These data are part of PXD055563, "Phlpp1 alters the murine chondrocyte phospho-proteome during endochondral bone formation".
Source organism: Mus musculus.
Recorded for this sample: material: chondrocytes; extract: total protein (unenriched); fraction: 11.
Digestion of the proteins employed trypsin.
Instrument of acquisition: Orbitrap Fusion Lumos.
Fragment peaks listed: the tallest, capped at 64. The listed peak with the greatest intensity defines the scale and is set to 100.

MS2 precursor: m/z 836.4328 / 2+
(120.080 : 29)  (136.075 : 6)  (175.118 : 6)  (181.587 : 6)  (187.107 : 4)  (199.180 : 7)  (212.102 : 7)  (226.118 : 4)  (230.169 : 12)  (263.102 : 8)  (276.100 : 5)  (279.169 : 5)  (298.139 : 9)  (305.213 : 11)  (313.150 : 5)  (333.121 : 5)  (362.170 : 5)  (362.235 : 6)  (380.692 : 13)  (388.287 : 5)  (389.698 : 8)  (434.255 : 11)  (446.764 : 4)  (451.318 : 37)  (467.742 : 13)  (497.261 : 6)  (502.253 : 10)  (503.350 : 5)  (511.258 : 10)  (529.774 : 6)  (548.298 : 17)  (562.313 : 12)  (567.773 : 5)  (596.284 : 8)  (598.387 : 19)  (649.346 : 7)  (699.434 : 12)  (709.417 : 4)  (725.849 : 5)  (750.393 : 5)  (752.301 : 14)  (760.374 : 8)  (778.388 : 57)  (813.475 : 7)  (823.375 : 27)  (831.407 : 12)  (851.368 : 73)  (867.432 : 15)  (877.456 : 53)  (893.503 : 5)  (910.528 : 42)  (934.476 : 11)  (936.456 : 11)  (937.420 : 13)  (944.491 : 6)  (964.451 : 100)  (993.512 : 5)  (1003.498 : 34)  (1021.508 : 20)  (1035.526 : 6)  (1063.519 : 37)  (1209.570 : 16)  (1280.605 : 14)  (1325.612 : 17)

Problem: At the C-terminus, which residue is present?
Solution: Phenylalanine, symbol F.

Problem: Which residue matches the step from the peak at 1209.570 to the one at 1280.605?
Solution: The difference is 71.035, which corresponds to alanine (A), residue mass 71.037.

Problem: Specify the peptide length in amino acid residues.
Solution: The peptide is 13 residues long.

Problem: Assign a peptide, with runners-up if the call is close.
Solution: [TMTpro]-EQSEVGSMGALLF (prob. 99%)

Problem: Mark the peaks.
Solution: b4 (778.388) | b5 (877.456) | b7-H2O (1003.498) | immonium F (120.080) | b7 (1021.508) | b9 (1209.570) | b10 (1280.605) | b2 (562.313) | whole tag (305.213) | b6 (934.476) | b1 (434.255) | b4-H2O (760.374) | b3 (649.346) | int GSMG (333.121) | y2 (279.169) | a4 (750.393) | a7 (993.512) | int GSM (276.100)

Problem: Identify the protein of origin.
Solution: Protein transport protein Sec61 subunit alpha isoform 1 (Sec61a1, P61620), residues 464 to 476.

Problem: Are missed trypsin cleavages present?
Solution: There are none.

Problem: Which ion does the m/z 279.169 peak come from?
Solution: At m/z 279.169: y2, corresponding to the last 2 residues (LF), charge 1+.

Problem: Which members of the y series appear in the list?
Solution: y2.